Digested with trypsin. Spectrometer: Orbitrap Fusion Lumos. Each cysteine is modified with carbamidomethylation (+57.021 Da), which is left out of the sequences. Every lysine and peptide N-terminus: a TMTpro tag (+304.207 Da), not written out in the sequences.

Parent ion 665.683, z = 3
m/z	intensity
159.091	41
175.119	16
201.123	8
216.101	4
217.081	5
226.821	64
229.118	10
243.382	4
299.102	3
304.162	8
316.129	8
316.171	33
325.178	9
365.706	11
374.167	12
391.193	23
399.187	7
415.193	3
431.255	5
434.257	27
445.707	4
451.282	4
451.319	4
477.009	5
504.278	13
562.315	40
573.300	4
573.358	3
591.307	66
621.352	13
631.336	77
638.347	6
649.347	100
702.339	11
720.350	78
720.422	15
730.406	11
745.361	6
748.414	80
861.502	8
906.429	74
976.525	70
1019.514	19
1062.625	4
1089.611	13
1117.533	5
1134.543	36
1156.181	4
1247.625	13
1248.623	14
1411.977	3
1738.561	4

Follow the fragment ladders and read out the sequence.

The precursor m/z of 665.683 at charge 3+ translates to a neutral mass of 1994.027 Da.

y series read C-terminus first; origin at water plus a proton (19.018):
y1 175.119: +156.101 = R
y2 304.162: +129.043 = E
y3 391.193: +87.031 = S
y4 504.278: +113.085 = L/I
y5 591.307: +87.029 = S
y6 720.350: +129.043 = E
y7 906.429: +186.079 = W
y8 1019.514: +113.085 = L/I
y9 1134.543: +115.029 = D
y10 1247.625: +113.082 = L/I
Subtracting the last y ion from MH+: 747.41 = a gap of unknown composition

Start at 1.007 (a proton) and follow the b series from the N-terminus:
b1 434.257: +433.250 = E with the terminal +304.21
b2 562.315: +128.058 = Q
b3 649.347: +87.032 = S
b4 748.414: +99.067 = V
b5 861.502: +113.088 = L/I
b6 976.525: +115.023 = D
b7 1089.611: +113.086 = L/I

So the match is EQSVIDLWESLSER, and its mass works out to 1994.028 Da. These steps cannot tell L from I.

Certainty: 0.99
Fragment annotation:
b3: 649.347
b4: 748.414
y6: 720.350
b3-H2O: 631.336
y7: 906.429
b6: 976.525
y5: 591.307
imm(W): 159.091
b2: 562.315
y9: 1134.543
b1: 434.257
y3: 391.193
y8: 1019.514
y1: 175.119
a4: 720.422
y10 isotope: 1248.623
y10: 1247.625
b7: 1089.611
a3: 621.352
y4: 504.278
y3-NH3: 374.167
b4-H2O: 730.406
y6-H2O: 702.339
ID internal: 229.118
y2: 304.162
SL internal: 201.123
b5: 861.502
WE internal: 316.129
ES internal: 217.081
y5-H2O: 573.300